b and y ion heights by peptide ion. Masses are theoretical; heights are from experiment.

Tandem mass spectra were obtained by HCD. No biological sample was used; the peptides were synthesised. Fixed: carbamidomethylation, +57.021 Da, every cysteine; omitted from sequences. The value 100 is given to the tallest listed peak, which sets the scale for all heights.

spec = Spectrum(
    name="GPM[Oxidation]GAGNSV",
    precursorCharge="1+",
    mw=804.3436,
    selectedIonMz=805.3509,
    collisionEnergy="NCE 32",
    peak_list=[(430.175, 100, "b5"), (487.197, 48, "b6"), (359.138, 44, "b4"), (302.117, 35, "b3"), (504.241, 31, "y6"), (601.240, 24, "b7"), (688.272, 18, "b8"), (748.329, 16, "y8"), (155.081, 12, "b2"), (447.220, 8, "y5"), (651.277, 8, "y7")]
)

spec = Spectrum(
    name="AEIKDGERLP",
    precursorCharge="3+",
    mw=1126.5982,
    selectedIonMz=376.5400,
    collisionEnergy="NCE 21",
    peak_list=[(464.267, 100, "y8++"), (528.788, 48, "y9++"), (686.347, 24, "y6"), (201.087, 22, "b2"), (407.725, 17, "y7++"), (571.320, 9, "y5"), (116.071, 7, "y1")]
)

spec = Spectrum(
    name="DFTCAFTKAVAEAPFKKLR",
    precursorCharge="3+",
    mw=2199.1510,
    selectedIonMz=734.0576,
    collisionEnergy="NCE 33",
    peak_list=[(788.514, 100, "y6"), (394.761, 64, "y6++"), (263.103, 51, "b2"), (1059.631, 43, "y9"), (430.279, 42, "y7++"), (919.011, 37, "y16++"), (969.535, 33, "y17++"), (859.551, 31, "y7"), (838.996, 31, "y15++"), (803.477, 29, "y14++"), (988.594, 27, "y8"), (175.119, 26, "y1"), (729.943, 23, "y13++"), (364.150, 21, "b3"), (544.393, 19, "y4"), (1158.699, 19, "y10"), (1229.736, 18, "y11"), (416.298, 18, "y3"), (691.461, 17, "y5"), (1042.466, 13, "b9"), (615.372, 12, "y11++"), (530.319, 11, "y9++"), (595.218, 9, "b5"), (288.203, 8, "y2"), (579.853, 8, "y10++"), (486.218, 7, "b8++"), (742.286, 5, "b6"), (494.801, 5, "y8++"), (521.737, 5, "b9++"), (1141.535, 5, "b10"), (346.234, 4, "y5++"), (843.334, 4, "b7"), (1212.572, 2, "b11"), (524.181, 2, "b4"), (571.271, 2, "b10++"), (606.790, 2, "b11++"), (1357.831, 2, "y12"), (272.700, 1, "y4++")]
)

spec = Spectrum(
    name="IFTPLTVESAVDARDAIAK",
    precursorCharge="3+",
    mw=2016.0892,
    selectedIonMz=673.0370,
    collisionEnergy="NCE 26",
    peak_list=[(828.452, 100, "y16++"), (672.859, 77, "y13++"), (878.976, 73, "y17++"), (261.160, 33, "b2"), (362.207, 17, "b3"), (723.383, 16, "y14++"), (952.510, 15, "y18++"), (779.925, 10, "y15++"), (558.804, 6, "y11++"), (859.463, 5, "y8"), (623.325, 4, "y12++"), (372.722, 4, "y7++"), (147.113, 4, "y1"), (218.150, 2, "y2"), (402.271, 1, "y4"), (744.436, 1, "y7"), (1116.601, 1, "y11")]
)

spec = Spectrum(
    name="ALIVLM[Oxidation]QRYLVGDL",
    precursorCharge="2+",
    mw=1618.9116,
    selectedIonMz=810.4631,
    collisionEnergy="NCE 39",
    peak_list=[(185.128, 100, "b2"), (298.213, 70, "b3"), (132.102, 21, "y1"), (397.281, 18, "b4"), (247.129, 18, "y2"), (963.526, 13, "y8"), (941.560, 10, "b8"), (1110.561, 10, "y9"), (835.467, 8, "y7"), (1223.645, 8, "y10"), (1104.623, 7, "b9"), (1217.708, 6, "b10"), (1322.714, 5, "y11"), (304.150, 5, "y3"), (403.219, 4, "y4"), (510.365, 4, "b5"), (471.284, 2, "b8++"), (516.303, 2, "y5"), (1316.776, 1, "b11"), (657.400, 1, "b6")]
)

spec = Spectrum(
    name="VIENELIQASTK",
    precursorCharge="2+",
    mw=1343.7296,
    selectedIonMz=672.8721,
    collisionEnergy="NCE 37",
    peak_list=[(534.288, 100, "y5"), (647.372, 99, "y6"), (406.230, 94, "y4"), (213.160, 94, "b2"), (335.193, 63, "y3"), (760.456, 55, "y7"), (1132.584, 48, "y10"), (1003.542, 37, "y9"), (248.160, 29, "y2"), (889.499, 23, "y8"), (147.113, 22, "y1"), (585.288, 12, "b5"), (342.202, 12, "b3"), (456.245, 6, "b4"), (324.190, 5, "y6++"), (1245.668, 4, "y11"), (698.372, 3, "b6")]
)

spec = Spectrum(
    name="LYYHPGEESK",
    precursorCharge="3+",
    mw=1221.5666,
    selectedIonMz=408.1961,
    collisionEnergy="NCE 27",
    peak_list=[(646.304, 100, "y6"), (555.249, 81, "y9++"), (473.717, 42, "y8++"), (392.185, 37, "y7++"), (323.656, 18, "y6++"), (234.145, 18, "y2"), (783.363, 14, "y7"), (147.113, 12, "y1"), (549.251, 8, "y5"), (277.155, 7, "b2"), (363.187, 2, "y3")]
)

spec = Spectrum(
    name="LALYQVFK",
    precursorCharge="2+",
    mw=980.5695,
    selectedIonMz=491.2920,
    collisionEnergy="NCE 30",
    peak_list=[(797.456, 100, "y6"), (185.128, 76, "b2"), (684.372, 57, "y5"), (868.493, 53, "y7"), (521.308, 19, "y4"), (294.181, 15, "y2"), (393.250, 14, "y3"), (147.113, 13, "y1"), (399.231, 12, "y6++"), (298.213, 8, "b3"), (434.750, 2, "y7++"), (261.158, 2, "y4++"), (688.403, 2, "b6"), (589.334, 1, "b5")]
)

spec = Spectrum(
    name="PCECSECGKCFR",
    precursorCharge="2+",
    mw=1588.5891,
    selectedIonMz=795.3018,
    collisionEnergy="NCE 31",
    peak_list=[(746.775, 100, "y11++"), (1332.513, 70, "y10"), (258.091, 69, "b2"), (1203.470, 60, "y9"), (1043.440, 48, "y8"), (827.365, 45, "y6"), (387.133, 34, "b3"), (482.218, 31, "y3"), (956.408, 21, "y7"), (1492.544, 20, "y11"), (547.164, 17, "b4"), (602.239, 16, "y9++"), (175.119, 14, "y1"), (322.187, 11, "y2"), (666.760, 10, "y10++"), (1108.386, 10, "b9"), (763.239, 7, "b6"), (1415.485, 6, "b11"), (610.313, 6, "y4"), (634.196, 6, "b5"), (923.269, 4, "b7"), (1268.416, 3, "b10")]
)

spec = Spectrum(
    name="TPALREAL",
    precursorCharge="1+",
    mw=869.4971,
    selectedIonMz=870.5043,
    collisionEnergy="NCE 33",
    peak_list=[(270.145, 100, "b3"), (539.330, 92, "b5"), (769.457, 67, "y7"), (199.108, 50, "b2"), (739.410, 48, "b7"), (668.373, 42, "b6"), (383.229, 38, "b4"), (488.283, 32, "y4"), (672.404, 26, "y6"), (601.367, 22, "y5")]
)

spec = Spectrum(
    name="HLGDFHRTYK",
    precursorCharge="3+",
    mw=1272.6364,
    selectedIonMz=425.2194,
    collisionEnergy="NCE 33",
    peak_list=[(147.113, 100, "y1"), (251.150, 94, "b2"), (423.199, 79, "b4"), (512.254, 52, "y8++"), (426.230, 46, "y6++"), (704.384, 41, "y5"), (568.796, 41, "y9++"), (567.325, 37, "y4"), (352.696, 35, "y5++"), (570.267, 19, "b5"), (851.452, 14, "y6"), (310.176, 13, "y2"), (1023.501, 12, "y8"), (483.743, 12, "y7++"), (432.217, 11, "b7++"), (482.741, 10, "b8++"), (308.172, 10, "b3"), (966.479, 6, "y7")]
)

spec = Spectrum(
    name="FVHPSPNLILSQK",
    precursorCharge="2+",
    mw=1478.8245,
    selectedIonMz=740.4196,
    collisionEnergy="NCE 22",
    peak_list=[(1096.636, 100, "y10"), (617.351, 89, "y11++"), (384.203, 78, "b3"), (362.203, 6, "y3"), (1005.552, 5, "b9"), (1118.636, 5, "b10"), (999.583, 4, "y9"), (475.287, 4, "y4"), (548.822, 4, "y10++"), (1233.695, 4, "y11"), (912.551, 2, "y8"), (147.113, 2, "y1"), (275.171, 1, "y2")]
)

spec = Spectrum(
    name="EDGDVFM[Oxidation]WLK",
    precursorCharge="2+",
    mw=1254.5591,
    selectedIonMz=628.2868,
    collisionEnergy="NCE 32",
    peak_list=[(740.380, 100, "y5"), (593.312, 45, "y4"), (446.276, 44, "y3"), (147.113, 42, "y1"), (839.448, 29, "y6"), (260.197, 24, "y2"), (1011.497, 19, "y8"), (245.077, 14, "b2"), (417.125, 9, "b4"), (954.475, 6, "y7"), (1126.524, 5, "y9"), (420.228, 4, "y6++"), (370.694, 3, "y5++"), (302.098, 2, "b3"), (516.194, 2, "b5"), (663.262, 1, "b6"), (810.297, 1, "b7"), (506.252, 1, "y8++")]
)

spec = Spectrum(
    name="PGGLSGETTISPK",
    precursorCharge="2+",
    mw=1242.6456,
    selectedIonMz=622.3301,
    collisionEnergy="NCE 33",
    peak_list=[(919.473, 100, "y9"), (212.103, 89, "b3"), (244.166, 84, "y2"), (1146.600, 68, "y12"), (331.198, 65, "y3"), (155.081, 52, "b2"), (832.441, 52, "y8"), (325.187, 41, "b4"), (1089.579, 31, "y11"), (147.113, 22, "y1"), (646.377, 18, "y6"), (412.219, 13, "b5"), (775.420, 12, "y7"), (1032.557, 12, "y10"), (598.283, 10, "b7"), (699.331, 10, "b8"), (444.282, 9, "y4"), (545.329, 8, "y5"), (800.378, 6, "b9"), (1000.495, 6, "b11"), (913.463, 6, "b10"), (469.241, 4, "b6")]
)